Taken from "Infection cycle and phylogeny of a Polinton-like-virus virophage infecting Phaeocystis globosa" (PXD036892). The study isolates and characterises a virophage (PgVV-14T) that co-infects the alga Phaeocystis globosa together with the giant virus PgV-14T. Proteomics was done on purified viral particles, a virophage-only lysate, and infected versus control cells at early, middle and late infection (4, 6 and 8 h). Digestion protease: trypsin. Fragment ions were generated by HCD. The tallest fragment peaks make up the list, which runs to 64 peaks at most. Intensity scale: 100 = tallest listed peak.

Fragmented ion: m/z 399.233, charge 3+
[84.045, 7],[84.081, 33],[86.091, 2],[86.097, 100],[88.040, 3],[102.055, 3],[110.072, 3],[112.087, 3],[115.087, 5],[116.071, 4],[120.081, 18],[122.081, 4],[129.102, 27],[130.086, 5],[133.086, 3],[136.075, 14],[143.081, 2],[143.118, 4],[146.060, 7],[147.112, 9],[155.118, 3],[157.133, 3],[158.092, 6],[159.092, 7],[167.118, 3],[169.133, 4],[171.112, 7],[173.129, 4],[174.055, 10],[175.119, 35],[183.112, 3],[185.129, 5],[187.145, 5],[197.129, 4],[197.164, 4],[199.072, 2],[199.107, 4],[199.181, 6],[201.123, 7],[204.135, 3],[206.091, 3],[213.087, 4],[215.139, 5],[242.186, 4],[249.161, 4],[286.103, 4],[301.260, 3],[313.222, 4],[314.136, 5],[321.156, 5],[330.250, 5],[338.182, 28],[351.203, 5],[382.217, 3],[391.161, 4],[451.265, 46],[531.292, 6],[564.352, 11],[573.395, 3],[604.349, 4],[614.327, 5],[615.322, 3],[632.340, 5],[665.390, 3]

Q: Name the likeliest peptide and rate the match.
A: KIAW[+31.9898]TLLYR - 0.90

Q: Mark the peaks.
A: Imm-K-NH3 at 84.081 | Imm-L/I at 86.097 | Imm-R-NH3 at 112.087 | Imm-Y at 136.075 | internal IA-CO at 157.133 | y(1)-NH3+ at 158.092 | Imm-W at 159.092 | y(1)+ at 175.119 | internal IA at 185.129 | internal TL-CO at 187.145 | internal TL-H2O at 197.129 | internal TL at 215.139 | b(2)+ at 242.186 | b(3)+ at 313.222 | y(2)-NH3+ at 321.156 | y(2)+ at 338.182 | internal AW[+31.9898]T at 391.161 | y(3)+ at 451.265 | b(4)+ at 531.292 | y(4)+ at 564.352 | b(5)-H2O+ at 614.327 | b(5)+ at 632.340 | y(5)+ at 665.390

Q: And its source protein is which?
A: Large ribosomal subunit protein eL24-related N-terminal domain-containing protein (PANT1444_LOCUS14943, A0A7S0EZX2, Phaeocystis antarctica), residues 50 to 58.

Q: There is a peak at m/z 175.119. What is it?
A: The peak at m/z 175.119 is y(1)+: the last residue (R), charge 1+.

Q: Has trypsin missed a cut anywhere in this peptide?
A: It contains 1, located after K1.